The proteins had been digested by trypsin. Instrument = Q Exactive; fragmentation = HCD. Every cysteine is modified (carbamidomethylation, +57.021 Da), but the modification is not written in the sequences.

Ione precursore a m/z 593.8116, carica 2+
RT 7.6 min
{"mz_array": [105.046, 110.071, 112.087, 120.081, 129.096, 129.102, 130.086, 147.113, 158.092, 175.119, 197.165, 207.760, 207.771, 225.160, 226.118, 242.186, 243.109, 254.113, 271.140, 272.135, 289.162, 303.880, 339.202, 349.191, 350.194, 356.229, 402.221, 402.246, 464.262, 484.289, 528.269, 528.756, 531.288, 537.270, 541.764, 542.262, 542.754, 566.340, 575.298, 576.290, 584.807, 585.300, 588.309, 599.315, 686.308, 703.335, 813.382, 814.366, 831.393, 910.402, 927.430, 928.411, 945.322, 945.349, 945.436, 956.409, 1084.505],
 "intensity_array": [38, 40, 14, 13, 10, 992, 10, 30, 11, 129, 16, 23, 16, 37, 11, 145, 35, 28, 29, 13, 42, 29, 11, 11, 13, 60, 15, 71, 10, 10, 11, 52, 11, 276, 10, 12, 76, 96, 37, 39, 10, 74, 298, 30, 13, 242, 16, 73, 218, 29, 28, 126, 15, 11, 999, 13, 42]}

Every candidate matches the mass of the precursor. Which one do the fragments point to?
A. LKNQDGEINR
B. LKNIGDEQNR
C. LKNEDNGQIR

Chosen: A (LKNQDGEINR). b and y ions that find a matching peak: 13 for A, 7 for B and 6 for C.

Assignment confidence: 99%
Ion assignments:
- 945.436: y_8
- 588.309: y_5
- 537.270: y_9(2+)
- 703.335: y_6
- 831.393: y_7
- 242.186: b_2
- 175.119: y_1
- 928.411: y_8-NH3
- 585.300: precursor-NH3(2+)
- 814.366: y_7-NH3
- 402.246: y_3
- 356.229: b_3
- 528.756: y_9-NH3(2+)
- 289.162: y_2
- 225.160: b_2-NH3
- 243.109: NQ internal
- 599.315: b_5
- 927.430: y_8-H2O
- 813.382: y_7-H2O
- 112.087: Imm-R-NH3
- 272.135: y_2-NH3
- 686.308: y_6-NH3
- 531.288: y_4
- 339.202: b_3-NH3
- 158.092: y_1-NH3
- 528.269: y_9-H2O(2+)
- 484.289: b_4
- 584.807: precursor-H2O(2+)